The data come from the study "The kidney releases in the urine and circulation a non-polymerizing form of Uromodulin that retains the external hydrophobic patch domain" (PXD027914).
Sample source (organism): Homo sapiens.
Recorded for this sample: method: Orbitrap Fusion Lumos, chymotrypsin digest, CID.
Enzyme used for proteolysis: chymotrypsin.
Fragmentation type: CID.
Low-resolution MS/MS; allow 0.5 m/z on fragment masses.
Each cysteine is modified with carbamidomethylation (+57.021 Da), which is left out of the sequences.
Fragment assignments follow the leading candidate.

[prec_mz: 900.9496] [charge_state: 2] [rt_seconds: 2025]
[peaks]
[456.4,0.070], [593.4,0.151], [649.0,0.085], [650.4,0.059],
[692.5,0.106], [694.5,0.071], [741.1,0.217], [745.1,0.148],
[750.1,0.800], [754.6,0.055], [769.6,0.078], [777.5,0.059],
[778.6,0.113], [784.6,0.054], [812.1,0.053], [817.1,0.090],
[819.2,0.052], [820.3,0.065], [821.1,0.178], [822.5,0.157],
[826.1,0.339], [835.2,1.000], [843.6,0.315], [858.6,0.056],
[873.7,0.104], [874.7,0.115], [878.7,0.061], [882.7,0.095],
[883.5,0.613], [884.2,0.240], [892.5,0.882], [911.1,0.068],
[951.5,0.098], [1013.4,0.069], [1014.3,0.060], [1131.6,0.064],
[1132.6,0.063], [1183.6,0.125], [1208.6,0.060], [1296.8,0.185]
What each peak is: b4 = 456.4 | b5 = 593.4 | b11^2 = 649.0 | b12^2 = 692.5 | b6 = 694.5 | b13-H2O^2 = 741.1 | b13^2 = 750.1 | b14^2 = 778.6 | b7 = 822.5 | b15-H2O^2 = 826.1 | b15^2 = 835.2 | y15^2 = 843.6 | b8 = 951.5 | b10 = 1183.6 | y11 = 1208.6 | b11 = 1296.8
Candidate sequences:
  DRIAHTKETMLSDGLN	99%
Error: +0.6 ppm | Share of listed intensity explained: 54% | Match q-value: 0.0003 | Source protein: Beta-1,4-galactosyltransferase 1 (B4GALT1, P15291) | Taxon: Homo sapiens | Neutral mass: 1799.885 Da